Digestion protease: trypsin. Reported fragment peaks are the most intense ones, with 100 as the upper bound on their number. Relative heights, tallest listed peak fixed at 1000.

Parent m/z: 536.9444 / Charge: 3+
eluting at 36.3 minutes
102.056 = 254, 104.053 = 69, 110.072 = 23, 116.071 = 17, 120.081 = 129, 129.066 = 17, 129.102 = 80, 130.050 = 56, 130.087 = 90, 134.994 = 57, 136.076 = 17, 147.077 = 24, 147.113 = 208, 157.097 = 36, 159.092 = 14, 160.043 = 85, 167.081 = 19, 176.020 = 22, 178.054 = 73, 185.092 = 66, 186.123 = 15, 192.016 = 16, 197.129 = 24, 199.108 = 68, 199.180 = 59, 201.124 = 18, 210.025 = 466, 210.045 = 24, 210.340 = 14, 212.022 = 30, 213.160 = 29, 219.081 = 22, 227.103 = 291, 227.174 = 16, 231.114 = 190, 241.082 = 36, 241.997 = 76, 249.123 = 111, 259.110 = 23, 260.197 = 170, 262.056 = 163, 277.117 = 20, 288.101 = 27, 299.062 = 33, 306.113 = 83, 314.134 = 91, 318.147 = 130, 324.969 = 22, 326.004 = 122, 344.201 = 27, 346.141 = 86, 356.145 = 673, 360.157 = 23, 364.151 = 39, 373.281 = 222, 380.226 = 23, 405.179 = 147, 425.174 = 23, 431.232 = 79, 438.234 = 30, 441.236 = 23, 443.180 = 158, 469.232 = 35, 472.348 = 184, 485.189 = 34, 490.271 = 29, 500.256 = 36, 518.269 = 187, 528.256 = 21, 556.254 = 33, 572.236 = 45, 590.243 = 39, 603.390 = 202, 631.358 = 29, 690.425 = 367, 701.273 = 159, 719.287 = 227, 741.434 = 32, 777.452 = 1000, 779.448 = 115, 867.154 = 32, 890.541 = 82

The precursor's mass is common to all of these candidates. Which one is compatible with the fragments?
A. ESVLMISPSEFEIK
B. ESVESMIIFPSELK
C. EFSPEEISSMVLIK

Answer: C (EFSPEEISSMVLIK). b and y ions that find a matching peak: 2 for A, 2 for B and 12 for C.

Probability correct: 99%
Assignments: a1 102.056, imm(M) 104.053, imm(F) 120.081, y1-H2O 129.102, y1-NH3 130.087, y1 147.113, int. SP-CO 157.097, int. SP-H2O 167.081, int. SP 185.092, int. PE-CO 199.108, int. LI-CO 199.180, int. IS 201.124, int. VL 213.160, int. SM 219.081, int. PE 227.103, int. LI 227.174, int. MV 231.114, a2 249.123, b2-H2O 259.110, y2 260.197, b2 277.117, int. SSM-H2O 288.101, int. SSM 306.113, int. SPE 314.134, int. SMV 318.147, int. MVL 344.201, b3-H2O 346.141, int. PEE 356.145, b3 364.151, y3 373.281, y7-H2O²⁺ 380.226, int. SSMV 405.179, int. SMVL 431.232, int. SPEE 443.180, int. PEEI 469.232, y4 472.348, b5-H2O 572.236, b5 590.243, y5 603.390, y6 690.425, b6-H2O 701.273, b6 719.287, y7 777.452, y8 890.541